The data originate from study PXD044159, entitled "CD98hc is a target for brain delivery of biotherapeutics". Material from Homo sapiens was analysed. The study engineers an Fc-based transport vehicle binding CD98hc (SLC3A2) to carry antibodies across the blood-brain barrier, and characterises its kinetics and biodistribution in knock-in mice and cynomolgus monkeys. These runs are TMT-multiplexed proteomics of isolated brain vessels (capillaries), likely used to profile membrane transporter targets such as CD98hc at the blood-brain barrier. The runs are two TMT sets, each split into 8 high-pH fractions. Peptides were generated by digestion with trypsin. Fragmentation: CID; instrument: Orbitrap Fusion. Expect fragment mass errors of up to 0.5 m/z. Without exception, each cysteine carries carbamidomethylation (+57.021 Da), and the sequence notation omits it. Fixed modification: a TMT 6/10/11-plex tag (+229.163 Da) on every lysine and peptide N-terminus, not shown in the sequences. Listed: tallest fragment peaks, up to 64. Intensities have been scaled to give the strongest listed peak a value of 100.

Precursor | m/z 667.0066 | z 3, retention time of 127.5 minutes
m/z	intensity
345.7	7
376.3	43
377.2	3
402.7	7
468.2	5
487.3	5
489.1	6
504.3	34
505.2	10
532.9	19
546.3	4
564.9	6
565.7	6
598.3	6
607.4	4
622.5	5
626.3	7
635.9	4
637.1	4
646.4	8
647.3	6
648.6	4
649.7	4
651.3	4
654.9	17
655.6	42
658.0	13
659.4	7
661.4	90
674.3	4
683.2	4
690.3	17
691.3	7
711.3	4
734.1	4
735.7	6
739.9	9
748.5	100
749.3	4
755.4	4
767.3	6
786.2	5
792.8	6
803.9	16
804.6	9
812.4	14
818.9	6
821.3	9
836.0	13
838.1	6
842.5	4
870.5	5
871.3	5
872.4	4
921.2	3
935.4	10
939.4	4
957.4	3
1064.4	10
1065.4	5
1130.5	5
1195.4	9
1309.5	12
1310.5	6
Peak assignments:
y3++ 345.7
y1 376.3
y1 M+1 377.2
y2 504.3
y2 M+1 505.2
y6++ or b7++ 532.9
b8++ 598.3
b9++ 655.6
b4 674.3
y3 690.3
y3 M+1 691.3
b10++ 748.5
b11++ 812.4
b5 821.3
y5 or b6 935.4
y6 or b7 1064.4
b8 1195.4
b9 1309.5
b9 M+1 1310.5
First choice: SEDLFNEMNWQK
Chance of being right: 99%
Modified residues: only the fixed ones; Calculated mass: 1997.9923 Da; Error: +2.9 ppm; Explained intensity: 51%; Bond coverage: 6 of 11; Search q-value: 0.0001; Species: Homo sapiens; Measured neutral mass: 1997.998 Da